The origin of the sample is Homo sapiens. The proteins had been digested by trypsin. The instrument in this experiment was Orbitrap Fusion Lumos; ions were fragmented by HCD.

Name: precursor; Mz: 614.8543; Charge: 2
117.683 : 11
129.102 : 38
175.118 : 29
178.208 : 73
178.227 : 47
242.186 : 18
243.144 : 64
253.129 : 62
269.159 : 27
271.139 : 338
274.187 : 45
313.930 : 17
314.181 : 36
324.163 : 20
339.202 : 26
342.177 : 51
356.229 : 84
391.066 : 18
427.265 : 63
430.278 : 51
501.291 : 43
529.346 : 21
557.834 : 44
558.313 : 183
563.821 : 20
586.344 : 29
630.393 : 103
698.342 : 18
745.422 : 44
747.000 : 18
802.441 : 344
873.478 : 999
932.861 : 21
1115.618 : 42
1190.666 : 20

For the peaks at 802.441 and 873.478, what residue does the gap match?
A difference of 71.037 is observed; it matches alanine (A), residue mass 71.037.

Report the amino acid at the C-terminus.
Arginine (R).

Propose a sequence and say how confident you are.
LK(+114.04)AGDTVGVVR (confidence 99%)

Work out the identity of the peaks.
y1+ at 175.12 | y2+ at 274.19 | y4+ at 430.28 | y5+ at 529.35 | y6+ at 630.39 | y7+ at 745.42 | y8+ at 802.44 | y9+ at 873.48 | y10+ at 1115.62 | y10++ at 558.31 | b2+ at 356.23 | b3+ at 427.27 | b2-NH3+ at 339.20 | int K(+114.04)A at 314.18